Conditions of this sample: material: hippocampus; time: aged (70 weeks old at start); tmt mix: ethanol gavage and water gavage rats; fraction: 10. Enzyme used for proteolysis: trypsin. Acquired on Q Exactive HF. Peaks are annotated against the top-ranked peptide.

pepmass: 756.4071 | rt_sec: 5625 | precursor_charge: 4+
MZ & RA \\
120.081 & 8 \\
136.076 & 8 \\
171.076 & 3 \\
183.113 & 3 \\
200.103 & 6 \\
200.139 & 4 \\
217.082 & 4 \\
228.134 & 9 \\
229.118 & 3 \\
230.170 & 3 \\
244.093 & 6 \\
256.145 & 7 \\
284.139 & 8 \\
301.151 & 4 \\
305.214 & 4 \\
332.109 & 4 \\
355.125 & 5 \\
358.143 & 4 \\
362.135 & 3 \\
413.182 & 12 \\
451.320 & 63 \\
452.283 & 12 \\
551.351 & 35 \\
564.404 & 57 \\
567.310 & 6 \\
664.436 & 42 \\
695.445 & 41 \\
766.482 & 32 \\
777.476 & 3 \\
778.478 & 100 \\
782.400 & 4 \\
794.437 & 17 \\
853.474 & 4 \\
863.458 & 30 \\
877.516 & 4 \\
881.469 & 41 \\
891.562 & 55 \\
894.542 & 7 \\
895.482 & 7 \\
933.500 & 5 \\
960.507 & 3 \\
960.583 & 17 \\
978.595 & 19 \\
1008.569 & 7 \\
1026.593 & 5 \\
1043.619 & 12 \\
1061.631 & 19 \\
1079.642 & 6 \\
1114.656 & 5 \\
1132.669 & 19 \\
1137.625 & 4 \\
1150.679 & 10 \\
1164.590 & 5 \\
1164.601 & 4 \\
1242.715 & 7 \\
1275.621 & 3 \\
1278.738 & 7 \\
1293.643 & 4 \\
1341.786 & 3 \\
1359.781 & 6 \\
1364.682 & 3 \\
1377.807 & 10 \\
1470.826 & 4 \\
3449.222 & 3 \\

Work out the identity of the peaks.
778.478 [b4], 451.320 [y1], 564.404 [y2], 891.562 [b5], 664.436 [b3], 695.445 [y3], 551.351 [b2], 766.482 [y4], 978.595 [b6], 1061.631 [b7-H2O], 1132.669 [b8-H2O], 960.583 [b6-H2O], 452.283 [b1], 1150.679 [b8], 1377.807 [b10], 228.134 [LN internal], 136.076 [immonium Y], 120.081 [immonium F], 894.542 [y5], 1278.738 [b9], 1079.642 [b7], 200.103 [AQ internal], 244.093 [DQ internal], 200.139 [LN-CO internal], 217.082 [SE internal], 332.109 [SED internal], 301.151 [TAQ internal], 877.516 [y5-NH3], 305.214 [tag ion], 1137.625 [y7], 229.118 [VE internal]

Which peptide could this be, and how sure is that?
[+304.2071]-FVLNLSTAQVEYSEDQQAMLK[+304.2071]
Confidence: 0.99

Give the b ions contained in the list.
b1, b2, b3, b4, b5, b6, b7, b8, b9 and b10.

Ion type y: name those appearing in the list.
y1, y2, y3, y4, y5 and y7.

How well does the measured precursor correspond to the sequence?
The calculated m/z is 756.4067, so the error is +0.5 ppm.